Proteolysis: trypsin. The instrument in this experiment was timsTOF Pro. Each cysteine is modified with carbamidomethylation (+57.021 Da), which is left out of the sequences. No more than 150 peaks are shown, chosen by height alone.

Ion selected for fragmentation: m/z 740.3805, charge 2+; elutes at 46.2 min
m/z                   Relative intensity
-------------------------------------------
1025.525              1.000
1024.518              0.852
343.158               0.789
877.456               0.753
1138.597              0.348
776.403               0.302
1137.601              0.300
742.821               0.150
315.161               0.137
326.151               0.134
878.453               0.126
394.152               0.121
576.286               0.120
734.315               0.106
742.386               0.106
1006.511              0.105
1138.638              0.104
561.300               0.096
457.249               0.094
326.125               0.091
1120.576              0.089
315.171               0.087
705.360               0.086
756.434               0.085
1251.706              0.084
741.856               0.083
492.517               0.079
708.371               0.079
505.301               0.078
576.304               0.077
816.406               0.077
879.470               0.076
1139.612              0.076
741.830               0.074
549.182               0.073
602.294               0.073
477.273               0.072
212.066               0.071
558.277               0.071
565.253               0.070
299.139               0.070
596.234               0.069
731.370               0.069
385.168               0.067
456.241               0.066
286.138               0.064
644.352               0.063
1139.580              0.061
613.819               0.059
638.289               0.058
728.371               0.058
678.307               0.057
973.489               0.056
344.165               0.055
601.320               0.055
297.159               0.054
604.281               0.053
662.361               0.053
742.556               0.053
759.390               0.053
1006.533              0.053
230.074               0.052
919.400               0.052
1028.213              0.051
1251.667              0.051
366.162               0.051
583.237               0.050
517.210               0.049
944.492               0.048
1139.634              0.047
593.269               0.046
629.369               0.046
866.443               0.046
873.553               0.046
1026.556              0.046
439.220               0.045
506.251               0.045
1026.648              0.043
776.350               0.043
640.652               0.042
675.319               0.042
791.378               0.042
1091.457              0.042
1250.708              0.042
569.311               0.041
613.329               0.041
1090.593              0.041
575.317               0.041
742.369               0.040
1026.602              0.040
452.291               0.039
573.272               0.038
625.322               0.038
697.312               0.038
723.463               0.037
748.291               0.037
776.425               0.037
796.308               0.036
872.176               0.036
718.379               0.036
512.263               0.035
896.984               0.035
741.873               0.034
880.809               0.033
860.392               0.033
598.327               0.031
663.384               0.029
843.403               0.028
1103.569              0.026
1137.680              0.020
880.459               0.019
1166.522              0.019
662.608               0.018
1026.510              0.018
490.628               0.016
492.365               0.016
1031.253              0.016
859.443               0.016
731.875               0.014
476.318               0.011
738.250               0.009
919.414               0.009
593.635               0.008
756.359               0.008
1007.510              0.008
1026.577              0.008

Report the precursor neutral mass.
1478.746 Da, i.e. (m/z − 1.00728) × 2.

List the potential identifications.
NDIIFTNSVESLK
Confidence: 0.99

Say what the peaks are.
b2-H2O 212.066, b2 230.074, a3 315.171, b3 343.158, b3 iso1 344.165, b4-NH3 439.220, b4 456.241, y10^2 569.311, y6-H2O 644.352, y6 662.361, p-H2O^2 731.370, p-H2O^2 iso1 731.875, y7-NH3 759.390, y7 776.425, y8-H2O 859.443, y8 877.456, y8 iso1 878.453, y9-H2O 1006.511, y9-H2O iso1 1007.510, y9 1024.518, y9 iso1 1025.525, y10-NH3 1120.576, y10 1137.601, y10 iso1 1138.597, y11 1250.708

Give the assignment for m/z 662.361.
m/z 662.361 represents y6, namely the last 6 residues (SVESLK), charge 1+.

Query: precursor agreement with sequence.
Compared with the calculated m/z (740.3881), the error amounts to -10.3 ppm.

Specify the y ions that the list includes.
y6, y7, y8, y9, y10 and y11.

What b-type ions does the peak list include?
b2, b3 and b4.